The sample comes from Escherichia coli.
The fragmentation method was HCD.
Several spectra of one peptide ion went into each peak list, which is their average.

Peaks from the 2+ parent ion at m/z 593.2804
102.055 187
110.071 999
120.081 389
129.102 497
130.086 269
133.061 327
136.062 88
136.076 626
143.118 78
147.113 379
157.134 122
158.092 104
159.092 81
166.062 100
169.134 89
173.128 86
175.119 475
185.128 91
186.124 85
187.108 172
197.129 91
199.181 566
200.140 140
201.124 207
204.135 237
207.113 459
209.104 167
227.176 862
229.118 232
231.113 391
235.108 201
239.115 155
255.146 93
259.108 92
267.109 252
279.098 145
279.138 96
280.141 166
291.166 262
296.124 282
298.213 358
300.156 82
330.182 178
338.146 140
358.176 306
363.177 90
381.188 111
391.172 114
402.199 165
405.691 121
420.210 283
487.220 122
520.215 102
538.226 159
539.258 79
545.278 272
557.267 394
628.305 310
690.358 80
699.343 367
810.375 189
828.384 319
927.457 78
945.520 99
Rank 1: Q[Gln->pyro-Glu]FVEAAHESGK
Assignment confidence: high, 99%
Could also be: none found
Molecular formula: C52H76N14O18
Theoretical neutral mass: 1184.5462 Da
Intensity explained: 56%
Bonds covered: 9 of 10
Protein: Uncharacterized oxidoreductase YgjR (ygjR, P42599)
Residues the ladder does not order: Q1-F2
Peak identities:
| m/z | ion |
|---|---|
| 147.113 | y1 +K |
| 204.135 | y2 +G |
| 291.166 | y3 +S |
| 420.210 | y4 +E |
| 557.267 | y5 +H |
| 279.138 | y5^2 |
| 628.305 | y6 +A |
| 699.343 | y7 +A |
| 828.384 | y8 +E |
| 927.457 | y9 +V |
| 259.108 | b2 +Q[Gln->pyro-Glu]F |
| 358.176 | b3 +V |
| 487.220 | b4 +E |
| 129.102 | y1-H2O |
| 130.086 | y1-NH3 |
| 186.124 | y2-H2O |
| 187.108 | y2-NH3 |
| 402.199 | y4-H2O |
| 539.258 | y5-H2O |
| 810.375 | y8-H2O |
| 405.691 | y8-H2O^2 |
| 231.113 | a2 |
| 330.182 | a3 |
| 201.124 | internal VE-CO |
| 209.104 | internal AH |
| 229.118 | internal VE |
| 239.115 | internal HE-CO |
| 267.109 | internal HE |
| 280.141 | internal AAH |
| 300.156 | internal VEA |
| 338.146 | internal AHE |
| 102.055 | immonium E |
| 110.071 | immonium H |
| 120.081 | immonium F |